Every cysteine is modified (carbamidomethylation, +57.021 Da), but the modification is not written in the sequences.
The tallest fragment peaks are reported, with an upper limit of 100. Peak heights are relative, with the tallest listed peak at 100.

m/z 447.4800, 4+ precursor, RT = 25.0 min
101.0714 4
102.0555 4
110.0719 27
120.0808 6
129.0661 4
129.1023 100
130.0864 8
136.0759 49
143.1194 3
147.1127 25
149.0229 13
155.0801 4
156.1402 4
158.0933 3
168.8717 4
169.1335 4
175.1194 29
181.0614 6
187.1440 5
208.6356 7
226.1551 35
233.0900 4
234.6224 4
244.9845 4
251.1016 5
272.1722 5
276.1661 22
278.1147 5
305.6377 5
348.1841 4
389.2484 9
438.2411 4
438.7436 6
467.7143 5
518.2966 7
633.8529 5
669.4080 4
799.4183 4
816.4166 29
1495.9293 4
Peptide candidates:
1. QDYNPKPKPSNEITR (confidence 90%)
Modifications: none; Theoretical neutral mass: 1785.9010 Da; Precursor mass error: -5.6 ppm; Matched intensity: 34%; Cleavages seen: 6 of 14; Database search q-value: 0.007; Observed mass: 1785.891 Da; Residues whose order the peaks leave open: Q1-N4, P5-K8, P9-N11
Annotation: 101.07 [a1]; 102.06 [imm(E)]; 136.08 [imm(Y)]; 158.09 [y1-NH3]; 175.12 [y1]; 276.17 [y2]; 389.25 [y3]; 518.30 [y4]; 633.85 [y11++]; 816.42 [y7]

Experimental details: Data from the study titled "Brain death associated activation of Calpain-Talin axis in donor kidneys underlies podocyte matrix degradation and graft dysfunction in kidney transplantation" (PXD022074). Sample: Homo sapiens. The sample was digested using trypsin. MS used: Q Exactive HF.